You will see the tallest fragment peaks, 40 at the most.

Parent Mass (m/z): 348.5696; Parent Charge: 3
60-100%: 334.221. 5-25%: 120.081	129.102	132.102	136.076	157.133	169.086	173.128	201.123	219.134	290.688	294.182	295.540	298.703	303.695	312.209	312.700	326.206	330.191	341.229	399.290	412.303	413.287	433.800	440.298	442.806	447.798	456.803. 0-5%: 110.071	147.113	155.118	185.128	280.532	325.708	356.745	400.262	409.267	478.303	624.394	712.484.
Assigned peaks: 132.102 y1 +L; 219.134 y2 +S; 712.484 b6; 356.745 b6^2; 413.287 b7^2 +L; 456.803 b8^2 +S; 201.123 y2-H2O; 120.081 b2-NH3^2; 447.798 b8-H2O^2
First choice: RVKKLSLSL, probability 0.90
Mods: none | Chemical formula: C47H90N14O12 | Calculated mass: 1042.6863 Da | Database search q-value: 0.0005 | Source protein: Sperm-associated antigen 5 (SPAG5, Q96R06) | Protein positions: 3-11 | Neutral mass: 1042.687 Da | Order taken from the database: R1-S6

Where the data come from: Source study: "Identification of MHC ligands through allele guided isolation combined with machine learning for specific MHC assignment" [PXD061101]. Organism of origin: Homo sapiens. The study tests how the acetonitrile concentration used to elute MHC class I ligands from C18 cartridges changes which ligands are recovered, including modified peptides and allele-specific ligands. Immunoprecipitated MHC eluates from one cell line lysate were split and eluted with 5%, 20%, 35%, 50% acetonitrile or a sequential mix. The data also support a new MHC class I ligand prediction algorithm. Experimental condition: strain: LP-1; material: cell line MHC class I immunopeptides; extract: 35% acetonitrile C18 elution. Take into account that no protease digestion was applied to these peptides. The instrument was Q Exactive, and the fragmentation method was HCD.